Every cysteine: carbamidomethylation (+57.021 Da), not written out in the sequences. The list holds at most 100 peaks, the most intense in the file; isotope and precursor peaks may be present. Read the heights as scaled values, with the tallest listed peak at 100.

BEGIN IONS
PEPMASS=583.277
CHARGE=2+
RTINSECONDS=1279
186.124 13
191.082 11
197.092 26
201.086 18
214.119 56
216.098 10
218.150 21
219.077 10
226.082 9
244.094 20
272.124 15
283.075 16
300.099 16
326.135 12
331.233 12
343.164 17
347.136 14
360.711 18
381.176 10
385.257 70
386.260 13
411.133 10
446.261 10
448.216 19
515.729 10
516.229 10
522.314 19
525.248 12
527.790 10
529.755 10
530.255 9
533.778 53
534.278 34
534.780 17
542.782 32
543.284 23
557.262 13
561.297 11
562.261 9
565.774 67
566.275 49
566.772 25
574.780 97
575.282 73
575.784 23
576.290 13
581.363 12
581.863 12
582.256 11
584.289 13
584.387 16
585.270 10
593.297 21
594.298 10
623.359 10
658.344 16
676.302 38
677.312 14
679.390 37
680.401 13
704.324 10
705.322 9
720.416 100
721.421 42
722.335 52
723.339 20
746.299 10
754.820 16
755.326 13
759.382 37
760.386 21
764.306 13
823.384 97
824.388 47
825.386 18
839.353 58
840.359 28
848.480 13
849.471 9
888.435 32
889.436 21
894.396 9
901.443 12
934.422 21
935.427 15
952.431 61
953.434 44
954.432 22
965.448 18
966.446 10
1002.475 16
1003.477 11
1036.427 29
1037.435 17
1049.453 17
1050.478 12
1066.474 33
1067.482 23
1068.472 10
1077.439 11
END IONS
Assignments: {"218.150": "y2", "331.233": "y3", "446.261": "y4", "593.297": "y5", "722.335": "y6", "823.384": "y7", "952.431": "y8", "1066.474": "y9", "214.119": "b2", "343.164": "b3", "658.344": "y6-CH4SO", "704.324": "y6-H2O", "888.435": "y8-CH4SO", "934.422": "y8-H2O", "1002.475": "y9-CH4SO", "1049.453": "y9-NH3", "197.092": "b2-NH3", "326.135": "b3-NH3", "186.124": "a2", "594.298": "y5 13C", "705.322": "y6-H2O 13C", "723.339": "y6 13C", "824.388": "y7 13C", "825.386": "y7 13C2", "889.436": "y8-CH4SO 13C", "935.427": "y8-H2O 13C", "953.434": "y8 13C", "954.432": "y8 13C2", "1003.477": "y9-CH4SO 13C", "1067.482": "y9 13C"}
Best candidate: VNETEM[Oxidation]DIAK
Certainty: confident
Close rivals: nothing close
Mods: oxidation on M6
Elemental formula: C47H80N12O20S
Intensity explained: 33%
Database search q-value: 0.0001
Protein match: Protein CREG1 (CREG1, O75629)
Position in protein: 159-168
Taxon: Homo sapiens

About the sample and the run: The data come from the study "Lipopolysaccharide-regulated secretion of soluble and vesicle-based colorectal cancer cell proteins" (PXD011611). Sample organism: Homo sapiens. Conditioned medium collected after 18 h ± LPS, concentrated, ultracentrifuged into EV pellet and soluble fraction; SDS-PAGE, lanes cut in 3 slices, in-gel trypsin digestion; nanoLC C18 60 min gradient, Q Exactive top-10 HCD DDA. The sample: health: colorectal cancer. The proteins underwent trypsin digestion. Run on Q Exactive, fragmented with HCD.